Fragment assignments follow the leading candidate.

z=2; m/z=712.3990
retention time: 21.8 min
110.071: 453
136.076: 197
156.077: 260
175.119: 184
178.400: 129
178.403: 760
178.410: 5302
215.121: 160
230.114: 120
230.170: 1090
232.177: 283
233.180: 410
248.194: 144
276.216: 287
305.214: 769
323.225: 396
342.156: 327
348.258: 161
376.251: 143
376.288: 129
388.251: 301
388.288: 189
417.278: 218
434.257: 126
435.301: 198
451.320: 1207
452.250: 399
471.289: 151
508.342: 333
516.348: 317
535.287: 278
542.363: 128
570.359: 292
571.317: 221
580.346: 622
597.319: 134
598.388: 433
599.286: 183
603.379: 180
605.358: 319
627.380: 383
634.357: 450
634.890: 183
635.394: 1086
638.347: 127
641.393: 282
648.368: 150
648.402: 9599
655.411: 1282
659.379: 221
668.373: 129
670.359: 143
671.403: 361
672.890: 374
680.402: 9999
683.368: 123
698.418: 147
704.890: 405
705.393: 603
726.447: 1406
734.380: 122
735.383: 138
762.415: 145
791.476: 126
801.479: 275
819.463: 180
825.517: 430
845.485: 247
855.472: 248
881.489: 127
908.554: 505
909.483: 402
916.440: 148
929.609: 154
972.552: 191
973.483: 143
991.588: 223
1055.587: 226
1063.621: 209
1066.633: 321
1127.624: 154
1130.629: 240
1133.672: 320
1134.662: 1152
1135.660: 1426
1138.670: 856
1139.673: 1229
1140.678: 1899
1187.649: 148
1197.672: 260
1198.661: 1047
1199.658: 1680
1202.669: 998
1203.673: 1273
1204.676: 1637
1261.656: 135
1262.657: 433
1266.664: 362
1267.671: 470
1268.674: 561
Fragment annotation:
451.320,y1 +K[+304.2071]
598.388,y2 +F
655.411,y3 +G
726.447,y4 +A
825.517,y5 +V
972.552,y6 +M[+15.9949]
452.250,b1 +[+304.2071]-M[+15.9949]
599.286,b2 +M[+15.9949]
973.483,b6
908.554,y6-CH4SO
535.287,b2-CH4SO
634.357,b3-CH4SO
705.393,b4-CH4SO
762.415,b5-CH4SO
909.483,b6-CH4SO
670.359,a3
680.402,parent-CH4SO++
305.214,cleaved tag
First choice: [+304.2071]-M[+15.9949]M[+15.9949]VAGFK[+304.2071], 90%
Modified residues: a TMTpro tag on the N-terminus, oxidation on M1, oxidation on M2 and a TMTpro tag on K7 | Elemental formula: C51[13C]14H108N10[15N]4O16S2 | Error: -1.8 ppm | Share of listed intensity explained: 29% | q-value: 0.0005 | From protein: Heterogeneous nuclear ribonucleoprotein U (HNRNPU, Q00839) | Protein positions: 537-543 | Order not fixed by the main ion series: none

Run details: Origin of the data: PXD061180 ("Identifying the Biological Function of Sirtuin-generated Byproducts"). Sample: Homo sapiens. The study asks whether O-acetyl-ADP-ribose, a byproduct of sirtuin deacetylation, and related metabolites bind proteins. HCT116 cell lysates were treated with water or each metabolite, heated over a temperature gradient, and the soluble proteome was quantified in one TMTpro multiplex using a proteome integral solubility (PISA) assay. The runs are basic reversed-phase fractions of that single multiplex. Sample details: strain: HCT116; material: cell lysate; extract: soluble fraction after 48-58 °C heat gradient; multiplexed treatments: water control, O-acetyl-ADP-ribose, ADP-ribose, nicotinamide, NAD, AMP (1 mM each). Peptides were produced with trypsin as the protease. Run on Orbitrap Fusion Lumos, fragmented with HCD.